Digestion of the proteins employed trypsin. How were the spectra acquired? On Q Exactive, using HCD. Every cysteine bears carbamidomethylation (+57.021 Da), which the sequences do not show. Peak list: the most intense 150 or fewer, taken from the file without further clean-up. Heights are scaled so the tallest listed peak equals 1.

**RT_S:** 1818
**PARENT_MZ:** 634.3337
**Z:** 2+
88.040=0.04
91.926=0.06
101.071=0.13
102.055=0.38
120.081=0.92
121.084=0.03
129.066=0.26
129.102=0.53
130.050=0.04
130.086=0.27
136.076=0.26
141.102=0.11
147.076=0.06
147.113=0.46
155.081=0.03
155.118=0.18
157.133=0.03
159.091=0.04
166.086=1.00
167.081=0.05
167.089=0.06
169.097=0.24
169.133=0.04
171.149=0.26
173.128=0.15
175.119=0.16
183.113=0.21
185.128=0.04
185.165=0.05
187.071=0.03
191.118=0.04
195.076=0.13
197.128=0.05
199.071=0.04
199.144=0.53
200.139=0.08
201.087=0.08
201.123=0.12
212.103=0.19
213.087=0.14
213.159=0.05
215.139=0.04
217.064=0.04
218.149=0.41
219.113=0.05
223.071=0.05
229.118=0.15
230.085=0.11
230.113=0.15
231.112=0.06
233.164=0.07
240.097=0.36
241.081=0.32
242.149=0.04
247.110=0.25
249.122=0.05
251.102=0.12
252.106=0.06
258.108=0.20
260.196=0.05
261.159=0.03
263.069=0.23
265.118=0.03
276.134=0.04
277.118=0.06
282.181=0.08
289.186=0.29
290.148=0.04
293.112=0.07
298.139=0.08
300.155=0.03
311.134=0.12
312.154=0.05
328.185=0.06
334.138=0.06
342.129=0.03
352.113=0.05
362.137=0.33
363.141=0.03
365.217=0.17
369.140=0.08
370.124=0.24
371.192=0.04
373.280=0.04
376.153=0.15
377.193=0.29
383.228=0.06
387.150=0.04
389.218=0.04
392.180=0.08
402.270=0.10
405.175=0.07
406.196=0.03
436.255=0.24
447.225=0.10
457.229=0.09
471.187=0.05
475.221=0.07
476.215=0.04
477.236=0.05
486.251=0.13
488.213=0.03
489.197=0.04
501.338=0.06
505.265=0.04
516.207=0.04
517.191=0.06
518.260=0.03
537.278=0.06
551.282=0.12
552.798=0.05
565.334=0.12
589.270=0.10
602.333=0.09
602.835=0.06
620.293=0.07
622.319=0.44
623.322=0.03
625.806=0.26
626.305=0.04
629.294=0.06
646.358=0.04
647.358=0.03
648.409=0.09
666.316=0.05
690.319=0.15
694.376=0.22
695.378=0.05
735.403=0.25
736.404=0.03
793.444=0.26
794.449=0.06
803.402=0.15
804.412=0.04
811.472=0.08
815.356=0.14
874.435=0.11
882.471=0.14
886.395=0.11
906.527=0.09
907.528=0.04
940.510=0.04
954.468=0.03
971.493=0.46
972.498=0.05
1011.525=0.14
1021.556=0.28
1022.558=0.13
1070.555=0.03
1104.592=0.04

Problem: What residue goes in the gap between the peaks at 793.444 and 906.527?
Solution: They sit 113.083 apart, and that matches leucine or isoleucine (L/I) (residue mass 113.084).

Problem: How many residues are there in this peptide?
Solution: It has 11 residues.

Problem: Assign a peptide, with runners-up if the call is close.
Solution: VM(ox)DLVEYIAAK, secure

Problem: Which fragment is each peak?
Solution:
88.04 → immonium D
102.06 → immonium E
129.10 → y1-H2O
130.09 → y1-NH3
136.08 → immonium Y
147.11 → y1
183.11 → b2-CH4SO
200.14 → y2-H2O
201.12 → y2-NH3
218.15 → y2
219.11 → a2
247.11 → b2
289.19 → y3
298.14 → b3-CH4SO
328.19 → int DLV
334.14 → a3
362.14 → b3
363.14 → b3+i
376.15 → int M(ox)DL
392.18 → int VEY
402.27 → y4
406.20 → int EYI
447.23 → a4
457.23 → int DLVE
475.22 → b4
477.24 → int EYIA
505.27 → int LVEY
565.33 → y5
602.33 → precursor-CH4SO²⁺
602.84 → precursor-CH4SO²⁺+i
694.38 → y6
695.38 → y6+i
793.44 → y7
794.45 → y7+i
906.53 → y8
907.53 → y8+i
1021.56 → y9
1022.56 → y9+i
1104.59 → y10-CH4SO

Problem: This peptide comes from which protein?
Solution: Glyceraldehyde-3-phosphate dehydrogenase (gapA, F4LQV2, Tepidanaerobacter acetatoxydans), residues 325 to 335.

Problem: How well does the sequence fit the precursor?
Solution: The calculated m/z comes out at 634.3338, for an error of -0.1 ppm.